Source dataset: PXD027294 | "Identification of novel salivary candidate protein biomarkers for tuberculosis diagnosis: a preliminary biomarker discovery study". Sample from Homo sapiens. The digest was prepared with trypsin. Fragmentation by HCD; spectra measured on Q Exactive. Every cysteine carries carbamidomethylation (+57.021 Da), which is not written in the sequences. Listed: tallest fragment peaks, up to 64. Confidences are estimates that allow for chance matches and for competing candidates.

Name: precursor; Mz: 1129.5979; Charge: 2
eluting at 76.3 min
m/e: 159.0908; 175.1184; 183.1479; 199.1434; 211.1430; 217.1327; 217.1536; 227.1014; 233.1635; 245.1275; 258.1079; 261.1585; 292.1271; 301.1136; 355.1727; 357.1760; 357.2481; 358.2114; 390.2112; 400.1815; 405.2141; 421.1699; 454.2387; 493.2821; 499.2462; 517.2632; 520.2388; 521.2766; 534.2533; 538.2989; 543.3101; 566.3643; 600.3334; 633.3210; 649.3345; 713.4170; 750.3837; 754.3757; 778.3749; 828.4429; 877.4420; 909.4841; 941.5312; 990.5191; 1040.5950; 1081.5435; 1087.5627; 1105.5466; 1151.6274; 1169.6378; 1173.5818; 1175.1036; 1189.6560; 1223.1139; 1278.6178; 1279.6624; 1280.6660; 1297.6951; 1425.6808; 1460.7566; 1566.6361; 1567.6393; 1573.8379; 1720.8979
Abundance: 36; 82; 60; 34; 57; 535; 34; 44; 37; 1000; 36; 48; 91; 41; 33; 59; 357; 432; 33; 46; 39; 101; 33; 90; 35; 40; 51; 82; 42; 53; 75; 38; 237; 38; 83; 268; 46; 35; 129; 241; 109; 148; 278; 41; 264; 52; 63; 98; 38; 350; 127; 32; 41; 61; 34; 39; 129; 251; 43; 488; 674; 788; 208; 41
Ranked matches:
- PAGSKPFIYQEVIDLGGEPIK | fairly high
Modifications: none
Chemical formula: C105H164N24O31
Mass error: -8.1 ppm
Matched intensity: 48%
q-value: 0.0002
Matched peaks: [(1460.76, "y(13)"), (358.21, "internal-PFI"), (357.25, "y(3)"), (1169.64, "y(11)"), (941.53, "y(9)"), (713.42, "y(7)"), (1040.60, "y(10)"), (1297.70, "y(12)"), (828.44, "y(8)"), (600.33, "y(6)"), (1573.84, "y(14)"), (909.48, "y(16) 2+"), (1280.67, "y(12)-NH3"), (778.37, "internal-PFIYQE"), (421.17, "internal-YQE"), (649.33, "internal-PFIYQ"), (521.28, "internal-PFIY"), (543.31, "y(5)"), (357.18, "internal-QEV"), (538.30, "b(6)"), (520.24, "internal-YQEV"), (534.25, "internal-IYQE"), (1720.90, "y(15)"), (405.21, "internal-IYQ"), (1151.63, "y(11)-H2O")]